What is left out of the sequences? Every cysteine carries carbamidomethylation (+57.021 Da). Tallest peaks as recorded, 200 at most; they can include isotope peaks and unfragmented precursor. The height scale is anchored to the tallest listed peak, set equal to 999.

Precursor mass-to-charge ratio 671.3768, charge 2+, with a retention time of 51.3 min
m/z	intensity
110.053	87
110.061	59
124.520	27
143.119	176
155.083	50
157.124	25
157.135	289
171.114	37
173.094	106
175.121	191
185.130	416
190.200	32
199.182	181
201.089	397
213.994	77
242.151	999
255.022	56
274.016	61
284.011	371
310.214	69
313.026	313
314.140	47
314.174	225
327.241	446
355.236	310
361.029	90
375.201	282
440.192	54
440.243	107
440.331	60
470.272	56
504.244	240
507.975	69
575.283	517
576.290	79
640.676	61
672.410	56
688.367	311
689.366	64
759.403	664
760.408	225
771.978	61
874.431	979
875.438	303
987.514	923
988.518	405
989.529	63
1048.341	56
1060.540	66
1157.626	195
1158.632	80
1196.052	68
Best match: LAGLLDALAEAER (prob. 0.99)
Modified residues: none; Elemental formula: C58H100N16O20; Calculated monoisotopic mass: 1340.7300 Da; Error: +6.8 ppm; Share of listed intensity explained: 80%; Protein match: Vimentin-type intermediate filament-associated coiled-coil protein (VMAC, Q2NL98); Organism: Homo sapiens; Measured neutral mass: 1340.739 Da
Labelled peaks: int(GL-28) = 143.119 | a2 = 157.135 | int(GL) = 171.114 | int(AE-28) = 173.094 | y1 = 175.121 | b2 = 185.130 | int(AE) = 201.089 | b3 = 242.151 | int(LAE) = 314.174 | a4 = 327.241 | b4 = 355.236 | y3 = 375.201 | y4 = 504.244 | y5 = 575.283 | y5 isotope = 576.290 | y6 = 688.367 | y6 isotope = 689.366 | y7 = 759.403 | y7 isotope = 760.408 | y8 = 874.431 | y8 isotope = 875.438 | y9 = 987.514 | y9 isotope = 988.518 | y9 2nd isotope = 989.529 | y11 = 1157.626 | y11 isotope = 1158.632

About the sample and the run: Biological source: Homo sapiens. MS/MS fragmentation: HCD.